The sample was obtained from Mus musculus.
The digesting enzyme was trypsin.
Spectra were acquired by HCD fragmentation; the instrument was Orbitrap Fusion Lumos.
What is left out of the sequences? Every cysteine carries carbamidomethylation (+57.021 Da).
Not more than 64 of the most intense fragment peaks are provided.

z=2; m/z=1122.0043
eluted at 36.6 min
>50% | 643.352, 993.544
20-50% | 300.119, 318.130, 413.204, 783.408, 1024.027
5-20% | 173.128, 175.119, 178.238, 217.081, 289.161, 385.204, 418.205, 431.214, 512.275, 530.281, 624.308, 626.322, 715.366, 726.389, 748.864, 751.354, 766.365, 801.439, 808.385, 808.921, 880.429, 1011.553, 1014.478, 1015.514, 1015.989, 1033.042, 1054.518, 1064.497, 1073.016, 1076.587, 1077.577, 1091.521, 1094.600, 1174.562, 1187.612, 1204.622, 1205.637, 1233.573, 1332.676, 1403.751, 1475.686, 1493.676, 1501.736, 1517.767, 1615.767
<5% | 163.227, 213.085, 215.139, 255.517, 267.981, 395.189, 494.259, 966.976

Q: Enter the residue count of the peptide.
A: Residue count: 19.

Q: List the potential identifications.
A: SETLVNAQQT(ph)PLGT(ph)PKENR - fairly confident, 90%

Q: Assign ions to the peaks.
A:
y(1)	175.119
TL internal	215.139
b(2)	217.081
y(2)	289.161
b(3)-H2O	300.119
b(3)	318.130
b(4)-H2O	413.204
y(3)	418.205
b(4)	431.214
b(5)-H2O	512.275
b(5)	530.281
b(6)-H2O	626.322
y(5)	643.352
b(7)	715.366
y(6)-H3PO4	726.389
y(13)-H3PO4²⁺	751.354
y(7)-H3PO4	783.408
y(14)-H3PO4²⁺	808.385
y(9)-H3PO4	993.544
b(10)-H3PO4	1054.518
prec-H3PO4²⁺	1073.016
y(9)	1091.521
y(10)-H3PO4	1174.562
y(14)-H3PO4	1615.767